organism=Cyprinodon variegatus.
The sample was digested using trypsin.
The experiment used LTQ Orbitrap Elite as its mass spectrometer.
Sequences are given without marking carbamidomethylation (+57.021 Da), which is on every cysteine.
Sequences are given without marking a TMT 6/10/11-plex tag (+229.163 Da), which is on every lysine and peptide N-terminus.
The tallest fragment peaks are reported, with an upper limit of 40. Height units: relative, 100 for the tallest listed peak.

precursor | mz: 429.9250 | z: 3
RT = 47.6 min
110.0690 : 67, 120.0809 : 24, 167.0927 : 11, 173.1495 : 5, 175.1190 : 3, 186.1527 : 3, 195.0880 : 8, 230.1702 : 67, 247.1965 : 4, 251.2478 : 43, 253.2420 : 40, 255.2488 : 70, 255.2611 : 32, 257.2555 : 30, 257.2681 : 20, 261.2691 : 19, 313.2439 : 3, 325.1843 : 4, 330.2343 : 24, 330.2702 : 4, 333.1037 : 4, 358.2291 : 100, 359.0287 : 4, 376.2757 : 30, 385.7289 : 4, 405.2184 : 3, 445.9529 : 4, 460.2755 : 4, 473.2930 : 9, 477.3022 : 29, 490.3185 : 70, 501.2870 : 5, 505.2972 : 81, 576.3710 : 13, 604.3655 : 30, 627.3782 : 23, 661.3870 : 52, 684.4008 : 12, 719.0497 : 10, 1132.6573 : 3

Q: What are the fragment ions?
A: 376.2757 [y1 +K], 490.3185 [y2 +N], 627.3782 [y3 +H], 684.4008 [y4 +G], 358.2291 [b1 +Q], 505.2972 [b2 +F], 604.3655 [b3 +V], 661.3870 [b4 +G], 473.2930 [y2-NH3], 330.2343 [a1], 477.3022 [a2], 576.3710 [a3], 167.0927 [internal GH-CO], 195.0880 [internal GH], 110.0690 [imm(H)], 120.0809 [imm(F)], 230.1702 [cleaved tag]

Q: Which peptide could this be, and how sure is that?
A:
1. QFVGHNK, probability 99%

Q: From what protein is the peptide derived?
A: Small ribosomal subunit protein RACK1 (A0A3Q2DCN2), residues 100 to 106.

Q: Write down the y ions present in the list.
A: y1, y2, y3 and y4.